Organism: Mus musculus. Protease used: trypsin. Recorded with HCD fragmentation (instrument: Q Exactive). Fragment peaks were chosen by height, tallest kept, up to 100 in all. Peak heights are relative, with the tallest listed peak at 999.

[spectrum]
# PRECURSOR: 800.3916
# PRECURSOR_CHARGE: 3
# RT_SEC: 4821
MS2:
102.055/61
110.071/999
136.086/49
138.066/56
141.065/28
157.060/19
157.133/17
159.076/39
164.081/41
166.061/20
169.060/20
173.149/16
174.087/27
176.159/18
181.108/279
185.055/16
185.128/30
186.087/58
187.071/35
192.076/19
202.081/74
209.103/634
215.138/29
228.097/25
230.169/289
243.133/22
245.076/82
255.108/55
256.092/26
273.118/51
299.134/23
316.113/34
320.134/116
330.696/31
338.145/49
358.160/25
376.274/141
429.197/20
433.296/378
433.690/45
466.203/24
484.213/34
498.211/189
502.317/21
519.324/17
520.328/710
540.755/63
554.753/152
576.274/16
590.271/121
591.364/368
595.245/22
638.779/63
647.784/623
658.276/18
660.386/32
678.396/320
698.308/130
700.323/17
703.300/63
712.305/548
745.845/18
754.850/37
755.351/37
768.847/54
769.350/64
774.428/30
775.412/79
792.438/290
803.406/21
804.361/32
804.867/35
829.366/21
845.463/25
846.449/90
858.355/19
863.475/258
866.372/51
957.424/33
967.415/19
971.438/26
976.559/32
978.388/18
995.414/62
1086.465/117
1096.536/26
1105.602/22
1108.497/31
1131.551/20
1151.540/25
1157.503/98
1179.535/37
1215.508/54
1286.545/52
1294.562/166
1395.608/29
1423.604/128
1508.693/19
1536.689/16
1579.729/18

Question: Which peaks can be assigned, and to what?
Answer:
- immonium H, 110.071
- y3+, 520.328
- b2+, 209.103
- b11++, 647.784
- b12++, 712.305
- y2+, 433.296
- y4+, 591.364
- y5+, 678.396
- y6+, 792.438
- cleaved tag, 230.169
- a2+, 181.108
- y7+, 863.475
- b8++, 498.211
- b11+, 1294.562
- b9++, 554.753
- y1+, 376.274
- b12+, 1423.604
- b10++, 590.271
- b3-H2O+, 320.134
- y7-NH3+, 846.449
- DE internal, 245.076
- y6-NH3+, 775.412
- NS internal, 202.081
- b13++ isotope, 769.350
- b11-H2O++, 638.779
- b12-H2O++, 703.300
- b8+, 995.414
- immonium E, 102.055
- AN internal, 186.087
- ANS-H2O internal, 255.108
- b13++, 768.847
- ANS internal, 273.118
- b7+, 866.372
- b3+, 338.145
- b7++, 433.690
- SA internal, 159.076
- b10+, 1179.535
- b14++ isotope, 804.867
- AD internal, 187.071
- ADE internal, 316.113
- b14++, 804.361
- y8+, 976.559
- y5-H2O+, 660.386
- y5-H2O++, 330.696
- b9+, 1108.497
- LA internal, 185.128
- y6-H2O+, 774.428
- a12+, 1395.608
- EL-CO internal, 215.138
- SA-H2O internal, 141.065
- NS-CO internal, 174.087
- DEL internal, 358.160
- y7-H2O+, 845.463
- a10+, 1151.540
- b4+, 466.203
- b5+, 595.245
- y9+, 1105.602
- EL internal, 243.133
- y3-H2O+, 502.317
- DELA internal, 429.197
- y19++, 1131.551
- a8+, 967.415
- a13+, 1508.693
- b8-NH3+, 978.388
- LA-CO internal, 157.133
- b13+, 1536.689

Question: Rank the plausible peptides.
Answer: HAEQERDELADEIANSASGK(+229.16) (firm)

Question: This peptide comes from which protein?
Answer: Myosin-10 (Myh10, Q61879), residues 1705 to 1724.